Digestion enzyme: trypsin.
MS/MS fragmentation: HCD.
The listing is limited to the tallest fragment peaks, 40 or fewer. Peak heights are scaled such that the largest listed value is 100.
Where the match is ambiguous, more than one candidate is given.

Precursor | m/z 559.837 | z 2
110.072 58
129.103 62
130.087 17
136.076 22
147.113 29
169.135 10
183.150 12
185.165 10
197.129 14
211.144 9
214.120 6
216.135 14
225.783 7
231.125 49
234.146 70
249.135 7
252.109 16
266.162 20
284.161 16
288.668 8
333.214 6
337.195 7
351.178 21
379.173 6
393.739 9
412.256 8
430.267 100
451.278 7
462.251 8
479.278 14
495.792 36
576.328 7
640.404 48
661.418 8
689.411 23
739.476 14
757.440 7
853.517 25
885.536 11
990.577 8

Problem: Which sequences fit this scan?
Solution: {"KHNVPIPVSK": "firm"}

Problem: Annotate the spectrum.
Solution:
y1	147.113
y2	234.146
y3	333.214
y4	430.267
y6	640.404
y7	739.476
y8	853.517
y9	990.577
y9++	495.792
b2	266.162
b4	479.278
b5	576.328
b5++	288.668
b6	689.411
b7++	393.739
b8	885.536
y1-H2O	129.103
y1-NH3	130.087
y2-H2O	216.135
y4-H2O	412.256
b2-NH3	249.135
b4-NH3	462.251
a4	451.278
a6	661.418
internal VP-CO	169.135
internal PI-CO	183.150
internal VP	197.129
internal PI	211.144
internal NV	214.120
internal HN	252.109
internal PVS	284.161
internal HNV	351.178
H immonium	110.072

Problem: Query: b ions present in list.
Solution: b2, b4, b5, b6, b7 and b8.

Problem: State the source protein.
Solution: argininosuccinate synthase (LOC123054635, A0A3B5Y2C2), residues 237 to 246; number of other genes with the same peptide: 2.

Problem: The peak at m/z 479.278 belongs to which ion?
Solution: The peak at m/z 479.278 comes from b4, that is, the first 4 residues (KHNV), charge 1+.